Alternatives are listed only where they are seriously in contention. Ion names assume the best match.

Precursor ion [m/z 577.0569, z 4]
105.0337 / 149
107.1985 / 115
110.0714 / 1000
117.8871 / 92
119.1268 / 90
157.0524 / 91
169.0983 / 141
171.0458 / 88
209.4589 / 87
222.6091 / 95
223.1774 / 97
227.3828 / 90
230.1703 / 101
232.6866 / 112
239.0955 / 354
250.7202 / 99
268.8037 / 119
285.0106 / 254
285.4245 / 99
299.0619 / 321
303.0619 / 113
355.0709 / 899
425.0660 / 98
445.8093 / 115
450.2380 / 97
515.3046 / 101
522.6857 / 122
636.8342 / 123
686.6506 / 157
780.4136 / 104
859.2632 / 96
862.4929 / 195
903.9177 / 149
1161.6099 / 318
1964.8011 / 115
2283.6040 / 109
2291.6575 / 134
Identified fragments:
ion	m/z
y5+	862.49
y8+	1161.61
b6+	780.41
y9-NH3++	636.83
b7-H2O++	450.24
H immonium	110.07
cleaved tag	230.17
Candidate peptides:
1. [+229.1629]-HASAPSHVQPSDSEK[+229.1629]NR - tentative
Neutral mass: 2304.198 Da

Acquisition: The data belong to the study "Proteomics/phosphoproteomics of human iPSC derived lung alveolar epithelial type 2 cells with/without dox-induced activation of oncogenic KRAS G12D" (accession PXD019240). Sampled organism(s): Homo sapiens. Experimental condition: strain: iPSC line with NKX2-1 GFP and SFTPC tdTomato reporters; material: iPSC-derived alveolar epithelial type 2 cells; genotype: doxycycline-inducible KRAS G12D in AAVS1; extract: whole proteome; tmt mix: doxycycline vs vehicle. The sample was digested using trypsin. The instrument was Q Exactive HF-X. Multiply charged fragments may be listed at their singly charged m/z, since the data were charge-deconvoluted.